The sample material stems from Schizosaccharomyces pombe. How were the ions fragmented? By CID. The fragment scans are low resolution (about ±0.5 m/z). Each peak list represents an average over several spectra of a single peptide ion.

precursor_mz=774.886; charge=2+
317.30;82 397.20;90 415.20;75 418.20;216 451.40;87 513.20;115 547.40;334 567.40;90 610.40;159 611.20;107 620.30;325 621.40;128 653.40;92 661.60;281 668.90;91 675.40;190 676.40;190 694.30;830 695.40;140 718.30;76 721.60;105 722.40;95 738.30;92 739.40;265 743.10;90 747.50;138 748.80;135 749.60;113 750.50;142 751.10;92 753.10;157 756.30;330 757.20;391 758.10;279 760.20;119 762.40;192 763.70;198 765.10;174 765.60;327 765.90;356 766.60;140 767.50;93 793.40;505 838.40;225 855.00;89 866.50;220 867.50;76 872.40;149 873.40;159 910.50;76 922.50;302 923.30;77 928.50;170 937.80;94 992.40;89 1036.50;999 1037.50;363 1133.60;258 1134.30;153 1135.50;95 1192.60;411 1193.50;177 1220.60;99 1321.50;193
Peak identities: 317.30: y(3), 418.20: y(4), 547.40: y(5), 694.30: y(6), 793.40: y(7), 922.50: y(8), 1036.50: y(9), 1192.60: y(11), 1321.50: y(12), 661.60: y(12)²⁺, 718.30: y(13)²⁺, 513.20: b(5), 756.30: b(7), 397.20: b(4)-NH3, 738.30: b(7)-H2O, 739.40: b(7)-NH3, 838.40: b(8)-NH3, 765.90: parent-H2O²⁺, 695.40: y(6) isotope, 1037.50: y(9) isotope, 1193.50: y(11) isotope
Possible identities:
1) LNEGVNEVFETAAR, 99%
Calculated monoisotopic mass: 1547.7580 Da | Explained intensity: 50% | Bonds covered: 10 of 13 | Protein's organism: Schizosaccharomyces pombe | Stretches of unproven order: G4-V5, A12-R14